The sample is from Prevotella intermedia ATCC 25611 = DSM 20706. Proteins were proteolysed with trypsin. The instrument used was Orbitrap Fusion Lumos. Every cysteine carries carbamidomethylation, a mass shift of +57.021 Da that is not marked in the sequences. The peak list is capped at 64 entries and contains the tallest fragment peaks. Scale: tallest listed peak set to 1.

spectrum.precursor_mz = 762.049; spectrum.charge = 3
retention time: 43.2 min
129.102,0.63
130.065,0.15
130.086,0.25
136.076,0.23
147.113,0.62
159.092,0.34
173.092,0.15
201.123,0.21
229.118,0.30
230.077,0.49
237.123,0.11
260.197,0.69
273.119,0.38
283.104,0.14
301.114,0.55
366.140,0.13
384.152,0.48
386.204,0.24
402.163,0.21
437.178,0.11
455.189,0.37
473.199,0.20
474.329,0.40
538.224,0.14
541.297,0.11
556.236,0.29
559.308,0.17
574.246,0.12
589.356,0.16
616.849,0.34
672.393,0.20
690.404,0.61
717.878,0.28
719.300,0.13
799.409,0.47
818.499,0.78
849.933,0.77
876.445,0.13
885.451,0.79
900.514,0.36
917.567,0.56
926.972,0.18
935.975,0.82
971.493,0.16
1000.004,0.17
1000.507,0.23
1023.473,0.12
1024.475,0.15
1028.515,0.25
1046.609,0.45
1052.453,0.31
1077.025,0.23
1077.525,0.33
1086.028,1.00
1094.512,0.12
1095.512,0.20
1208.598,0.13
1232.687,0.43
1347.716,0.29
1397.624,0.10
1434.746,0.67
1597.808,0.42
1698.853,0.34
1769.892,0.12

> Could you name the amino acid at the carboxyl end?
Residue: lysine (K).

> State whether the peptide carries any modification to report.
Reportable modification: yes; deamidation on N2.

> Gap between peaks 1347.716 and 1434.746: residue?
They sit 87.030 apart, and that matches serine (S) (residue mass 87.032).

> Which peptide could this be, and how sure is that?
IN[+0.9840]GGATATYSDWEVKTDTIIK (prob. 0.99)

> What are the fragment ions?
ion	m/z
y1-H2O	129.10
y1-NH3	130.09
imm. Y	136.08
y1	147.11
imm. W	159.09
int(AT)	173.09
a2	201.12
b2	229.12
int(N[+0.9840]GG)	230.08
y2	260.20
int(N[+0.9840]GGA)	301.11
y4	474.33
y5	589.36
y10++	616.85
y6-H2O	672.39
y6	690.40
y12++	717.88
y13++	799.41
y7	818.50
y14++	849.93
y15-H2O++	876.45
y15++	885.45
y8	917.57
y16-H2O++	926.97
y16++	935.98
y17++	971.49
y18++	1000.00
y18++ iso1	1000.51
y19++	1028.52
y9	1046.61
b11	1052.45
y20-H2O++	1077.03
y20-NH3++	1077.53
y20++	1086.03
y10	1232.69
y11	1347.72
y12	1434.75
y13	1597.81
y14	1698.85
y15	1769.89

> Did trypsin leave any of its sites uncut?
The count is 1, after K15.